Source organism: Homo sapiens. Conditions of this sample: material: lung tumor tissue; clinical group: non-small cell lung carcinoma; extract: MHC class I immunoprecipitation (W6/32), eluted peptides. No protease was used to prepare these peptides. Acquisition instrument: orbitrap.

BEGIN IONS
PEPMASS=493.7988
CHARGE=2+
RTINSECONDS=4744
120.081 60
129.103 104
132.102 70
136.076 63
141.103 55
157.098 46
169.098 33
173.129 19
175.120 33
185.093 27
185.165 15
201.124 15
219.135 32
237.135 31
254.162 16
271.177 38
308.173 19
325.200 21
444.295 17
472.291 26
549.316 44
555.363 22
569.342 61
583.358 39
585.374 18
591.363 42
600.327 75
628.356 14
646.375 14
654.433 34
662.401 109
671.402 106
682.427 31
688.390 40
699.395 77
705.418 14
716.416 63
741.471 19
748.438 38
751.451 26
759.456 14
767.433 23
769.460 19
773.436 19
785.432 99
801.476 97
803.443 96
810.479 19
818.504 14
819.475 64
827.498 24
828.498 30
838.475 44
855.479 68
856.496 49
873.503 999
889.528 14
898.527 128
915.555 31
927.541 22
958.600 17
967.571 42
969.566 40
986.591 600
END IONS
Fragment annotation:
- 132.102: y1 +L
- 444.295: y4 +GVR
- 591.363: y5 +F
- 662.401: y6 +A
- 818.504: y7 +R
- 915.555: y8 +P
- 169.098: b2 +AP
- 325.200: b3 +R
- 600.327: b6 +AFG
- 699.395: b7 +V
- 271.177: y2-17
- 801.476: y7-17
- 898.527: y8-17
- 308.173: b3-17
- 838.475: b8-17
- 141.103: a2
- 671.402: a7
- 986.591: precursor
- 628.356: PRAFGV internal
- 120.081: imm. F
Best hit: APRAFGVRL (confident)
PTMs: none
Molecular formula: C45H75N15O10
Cleavages seen: 8 of 8
From protein: Rho GTPase-activating protein 23 (ARHGAP23, Q9P227)
Protein's organism: Homo sapiens
Order not fixed by the main ion series: none